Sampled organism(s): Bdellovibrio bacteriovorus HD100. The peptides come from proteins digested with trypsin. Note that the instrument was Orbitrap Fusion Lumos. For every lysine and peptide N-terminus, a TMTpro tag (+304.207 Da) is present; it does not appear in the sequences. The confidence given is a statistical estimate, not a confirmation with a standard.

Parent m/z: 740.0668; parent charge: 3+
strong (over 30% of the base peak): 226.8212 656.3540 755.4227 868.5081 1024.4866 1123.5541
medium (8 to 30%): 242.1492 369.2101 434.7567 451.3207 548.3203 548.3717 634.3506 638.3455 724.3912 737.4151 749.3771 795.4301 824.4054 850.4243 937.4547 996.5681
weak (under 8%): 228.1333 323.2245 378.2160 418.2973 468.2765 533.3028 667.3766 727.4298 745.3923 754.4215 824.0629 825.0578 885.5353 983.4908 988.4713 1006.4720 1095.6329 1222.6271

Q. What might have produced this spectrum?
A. YSTVLQVVSSTDTSVTAR (99%)

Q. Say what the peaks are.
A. 228.1333 = internal QV, 242.1492 = internal LQ, 468.2765 = b1, 533.3028 = y5, 634.3506 = y6, 638.3455 = b3-H2O, 656.3540 = b3, 727.4298 = a4, 737.4151 = b4-H2O, 749.3771 = y7, 755.4227 = b4, 850.4243 = y8, 868.5081 = b5, 937.4547 = y9, 996.5681 = b6, 1006.4720 = y10-H2O, 1024.4866 = y10, 1095.6329 = b7, 1123.5541 = y11, 1222.6271 = y12